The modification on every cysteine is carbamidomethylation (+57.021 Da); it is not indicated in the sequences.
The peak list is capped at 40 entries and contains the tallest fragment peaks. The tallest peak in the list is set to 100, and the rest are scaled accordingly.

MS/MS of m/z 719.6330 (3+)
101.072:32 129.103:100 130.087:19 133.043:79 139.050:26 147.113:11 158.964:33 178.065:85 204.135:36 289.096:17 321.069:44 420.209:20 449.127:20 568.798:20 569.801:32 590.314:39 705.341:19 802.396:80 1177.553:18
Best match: CCQAGCGSVCSKPN[Deamidated]GLSEGK
Probability correct: 90%
PTMs: deamidation on N14 | Formula: C82H137N27O33S4 | Theoretical neutral mass: 2155.8755 Da | Organism: Rattus norvegicus | Precursor neutral mass: 2155.877 Da | Stretches of unproven order: A4-V9, C10-K12, G15-L16, S17-E18
Annotated peaks:
- 101.072: imm Q
- 129.103: y1-18
- 130.087: y1-17
- 133.043: a1
- 147.113: y1
- 204.135: y2
- 289.096: CQ internal
- 321.069: b2
- 420.209: y4
- 449.127: b3
- 590.314: y6
- 705.341: y7
- 802.396: y8
- 1177.553: y11

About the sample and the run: Source species: Rattus norvegicus. Scent marks, urine or clitoral gland extracts diluted in 25 mM ammonium bicarbonate, in-solution trypsin digestion; nanoLC C18 (50 cm) 3-40% acetonitrile gradient, Q Exactive or Q Exactive HF, DDA top-10 HCD, label-free quantification. The sample: method: nanoLC-MS/MS, data-dependent acquisition, label-free. Peptides were produced with trypsin as the protease.